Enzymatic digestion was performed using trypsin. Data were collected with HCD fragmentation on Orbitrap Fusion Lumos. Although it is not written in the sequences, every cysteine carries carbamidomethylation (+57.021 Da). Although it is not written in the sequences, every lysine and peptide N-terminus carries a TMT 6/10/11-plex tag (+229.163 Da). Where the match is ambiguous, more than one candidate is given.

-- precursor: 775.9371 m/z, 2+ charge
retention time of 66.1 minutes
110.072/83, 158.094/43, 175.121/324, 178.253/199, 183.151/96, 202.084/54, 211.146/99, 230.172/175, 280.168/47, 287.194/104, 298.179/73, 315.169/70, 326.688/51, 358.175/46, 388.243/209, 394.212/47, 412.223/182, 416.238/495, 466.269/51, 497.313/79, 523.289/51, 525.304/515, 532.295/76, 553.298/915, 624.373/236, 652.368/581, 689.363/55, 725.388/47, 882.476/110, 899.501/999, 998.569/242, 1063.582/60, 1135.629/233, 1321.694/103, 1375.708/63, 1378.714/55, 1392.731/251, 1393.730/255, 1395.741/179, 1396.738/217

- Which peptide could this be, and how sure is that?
  GEHVPLSNIAER, very high

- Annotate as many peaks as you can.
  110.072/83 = immonium H, 158.094/43 = y_1-NH3, 175.121/324 = y_1, 178.253/199 = unassigned, 183.151/96 = internal-PL-CO, 202.084/54 = internal-SN, 211.146/99 = internal-PL, 230.172/175 = whole tag, 280.168/47 = internal-PLS-H2O, 287.194/104 = b_1, 298.179/73 = internal-PLS, 315.169/70 = internal-LSN, 326.688/51 = unassigned, 358.175/46 = y_3-NH3, 388.243/209 = a_2, 394.212/47 = unassigned, 412.223/182 = internal-PLSN, 416.238/495 = b_2, 466.269/51 = b_7-H2O(2+), 497.313/79 = unassigned, 523.289/51 = b_8-H2O(2+), 525.304/515 = a_3, 532.295/76 = b_8(2+), 553.298/915 = b_3, 624.373/236 = a_4, 652.368/581 = b_4, 689.363/55 = y_6, 725.388/47 = unassigned, 882.476/110 = y_8-NH3, 899.501/999 = y_8, 998.569/242 = y_9, 1063.582/60 = b_8, 1135.629/233 = y_10, 1321.694/103 = unassigned, 1375.708/63 = unassigned, 1378.714/55 = unassigned, 1392.731/251 = unassigned, 1393.730/255 = unassigned, 1395.741/179 = unassigned, 1396.738/217 = unassigned

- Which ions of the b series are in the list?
  b1, b2, b3, b4 and b8.